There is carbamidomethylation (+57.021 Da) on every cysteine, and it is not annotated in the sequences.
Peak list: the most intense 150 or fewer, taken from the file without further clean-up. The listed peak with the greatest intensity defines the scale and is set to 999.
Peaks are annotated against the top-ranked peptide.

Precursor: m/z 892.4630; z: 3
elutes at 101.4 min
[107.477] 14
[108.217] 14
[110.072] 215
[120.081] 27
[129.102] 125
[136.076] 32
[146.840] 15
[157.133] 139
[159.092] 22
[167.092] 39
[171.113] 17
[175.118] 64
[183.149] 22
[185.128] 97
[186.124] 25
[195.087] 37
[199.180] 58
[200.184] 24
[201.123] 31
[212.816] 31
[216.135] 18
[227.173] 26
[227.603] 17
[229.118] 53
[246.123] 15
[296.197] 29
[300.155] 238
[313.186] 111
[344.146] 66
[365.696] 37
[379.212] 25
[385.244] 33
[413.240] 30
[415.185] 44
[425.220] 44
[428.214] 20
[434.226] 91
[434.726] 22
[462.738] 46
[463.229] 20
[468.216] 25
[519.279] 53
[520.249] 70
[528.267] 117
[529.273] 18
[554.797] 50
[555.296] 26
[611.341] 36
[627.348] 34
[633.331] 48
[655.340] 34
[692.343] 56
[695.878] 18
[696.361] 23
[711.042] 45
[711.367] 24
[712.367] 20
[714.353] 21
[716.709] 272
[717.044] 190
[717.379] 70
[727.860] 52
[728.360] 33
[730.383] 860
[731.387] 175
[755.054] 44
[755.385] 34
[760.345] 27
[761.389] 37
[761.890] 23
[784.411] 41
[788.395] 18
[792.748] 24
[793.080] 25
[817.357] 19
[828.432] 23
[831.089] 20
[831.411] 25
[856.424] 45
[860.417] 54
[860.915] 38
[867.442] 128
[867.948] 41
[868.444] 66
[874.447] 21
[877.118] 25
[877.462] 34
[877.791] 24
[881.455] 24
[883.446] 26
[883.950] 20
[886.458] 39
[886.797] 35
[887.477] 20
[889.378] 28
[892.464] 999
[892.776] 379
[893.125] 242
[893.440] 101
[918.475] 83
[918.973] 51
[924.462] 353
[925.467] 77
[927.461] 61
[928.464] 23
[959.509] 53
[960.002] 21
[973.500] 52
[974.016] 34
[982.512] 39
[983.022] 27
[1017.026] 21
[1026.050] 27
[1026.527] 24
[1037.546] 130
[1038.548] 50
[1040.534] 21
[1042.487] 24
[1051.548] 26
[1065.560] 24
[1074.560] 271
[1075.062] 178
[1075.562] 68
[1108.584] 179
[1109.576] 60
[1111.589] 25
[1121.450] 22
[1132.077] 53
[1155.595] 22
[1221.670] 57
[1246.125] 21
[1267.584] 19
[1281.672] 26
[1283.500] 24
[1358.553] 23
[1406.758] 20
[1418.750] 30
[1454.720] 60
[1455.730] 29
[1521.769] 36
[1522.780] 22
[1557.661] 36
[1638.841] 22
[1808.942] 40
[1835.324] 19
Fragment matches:
imm(H)	110.072
a(2)	157.133
int. GH-CO	167.092
int. LG	171.113
y(1)	175.118
b(2)	185.128
int. GH	195.087
int. LD-CO	201.123
int. SK	216.135
int. LD	229.118
b(3)	300.155
int. PSK	313.186
int. DLD	344.146
y(8)++	365.696
a(4)	385.244
b(4)	413.240
y(9)-H2O++	425.220
int. DPSK	428.214
y(9)++	434.226
y(9)++ isotope	434.726
y(10)++	462.738
y(5)	463.229
y(11)++	519.279
y(6)	520.249
b(5)	528.267
b(5) isotope	529.273
y(12)++	554.797
y(12)++ isotope	555.296
y(13)++	611.341
int. PSKTNV	627.348
y(7)	633.331
b(14)++	692.343
b(15)++	727.860
b(15)++ isotope	728.360
y(8)	730.383
y(8) isotope	731.387
y(17)++	761.389
y(17)++ isotope	761.890
b(16)++	784.411
y(25)+++	792.748
y(25)+++ isotope	793.080
y(26)+++	831.089
y(9)	867.442
y(9) isotope	868.444
precursor-H2O+++	886.458
precursor-H2O+++ isotope	886.797
precursor+++	892.464
y(20)++	918.475
y(20)++ isotope	918.973
y(10)	924.462
y(10) isotope	925.467
b(20)++	973.500
y(21)-NH3++	974.016
y(21)++	982.512
y(21)++ isotope	983.022
y(22)-H2O++	1017.026
y(22)++	1026.050
y(11)	1037.546
y(11) isotope	1038.548
y(23)-H2O++	1065.560
y(23)++	1074.560
y(23)++ isotope	1075.062
y(23)++ 2nd isotope	1075.562
y(12)	1108.584
y(24)++	1132.077
y(13)	1221.670
y(26)++	1246.125
y(16)	1406.758
b(15)	1454.720
b(15) isotope	1455.730
y(17)	1521.769
y(17) isotope	1522.780
b(17)	1638.841
b(19)	1808.942
Suggested sequence: ALDLDPSKTNVS(+27.99)GGAIALGHPLGGSGSR, 90%
Modifications: formylation on S12
Precursor error: -0.1 ppm
Share of listed intensity explained: 67%
Backbone bonds with an ion: 20 of 27
Source protein: 3-ketoacyl-CoA thiolase, mitochondrial (Acaa2, Q8BWT1)
Position in protein: 333-360
Observed mass: 2674.367 Da
Residues whose order the peaks leave open: A1-L2, T9-V11, G24-S27

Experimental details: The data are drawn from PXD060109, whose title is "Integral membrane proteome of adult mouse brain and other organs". The origin of the sample is Mus musculus. Conditions of this sample: genotype: wild type; material: heart; extract: integral membrane fraction (carbonate-extracted); time: adult. enzyme=trypsin.